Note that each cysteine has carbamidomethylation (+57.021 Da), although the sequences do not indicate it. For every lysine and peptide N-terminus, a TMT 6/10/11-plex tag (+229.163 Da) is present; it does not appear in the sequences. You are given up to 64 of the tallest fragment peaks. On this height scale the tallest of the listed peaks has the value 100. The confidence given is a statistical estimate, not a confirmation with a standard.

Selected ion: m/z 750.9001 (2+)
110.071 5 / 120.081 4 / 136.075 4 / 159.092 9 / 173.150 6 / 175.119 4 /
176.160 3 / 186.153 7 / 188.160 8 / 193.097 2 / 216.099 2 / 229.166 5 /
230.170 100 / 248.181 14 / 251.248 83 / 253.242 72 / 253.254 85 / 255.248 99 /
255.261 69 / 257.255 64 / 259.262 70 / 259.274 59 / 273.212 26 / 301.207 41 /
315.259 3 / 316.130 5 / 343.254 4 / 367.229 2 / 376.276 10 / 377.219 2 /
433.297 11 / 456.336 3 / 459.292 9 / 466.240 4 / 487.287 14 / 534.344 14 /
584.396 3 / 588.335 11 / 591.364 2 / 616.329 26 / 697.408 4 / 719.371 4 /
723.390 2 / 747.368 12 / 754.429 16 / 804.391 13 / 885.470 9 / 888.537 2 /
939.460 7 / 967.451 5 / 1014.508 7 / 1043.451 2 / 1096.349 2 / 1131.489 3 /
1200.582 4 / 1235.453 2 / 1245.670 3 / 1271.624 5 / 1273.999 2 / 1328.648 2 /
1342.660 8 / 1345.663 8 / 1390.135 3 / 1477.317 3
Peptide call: AWEMGYTGK
Estimated confidence: confident, 99%
Theoretical neutral mass: 1499.7848 Da
Precursor error: +0.5 ppm
Share of listed intensity explained: 32%
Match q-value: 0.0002
Neutral mass: 1499.786 Da
Assigned peaks: [(376.276, "y1 +K"), (433.297, "y2 +G"), (534.344, "y3 +T"), (697.408, "y4 +Y"), (754.429, "y5 +G"), (885.470, "y6 +M"), (1014.508, "y7 +E"), (1200.582, "y8 +W"), (301.207, "b1 +A"), (487.287, "b2 +W"), (616.329, "b3 +E"), (747.368, "b4 +M"), (804.391, "b5 +G"), (967.451, "b6 +Y"), (273.212, "a1"), (459.292, "a2"), (588.335, "a3"), (719.371, "a4"), (939.460, "a6"), (136.075, "Y immonium"), (159.092, "W immonium"), (230.170, "cleaved tag")]

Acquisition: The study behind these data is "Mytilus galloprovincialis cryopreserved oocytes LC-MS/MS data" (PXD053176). Source organism: Mytilus galloprovincialis. Sample conditions: material: oocytes; multiplexed conditions: seawater control, DMSO 1.5 M, ethylene glycol 1.5 M, each cryoprotectant with flash freezing or monitored slow freezing; fraction: 6. The peptides result from digestion with trypsin. The peptides were measured on LTQ Orbitrap Elite.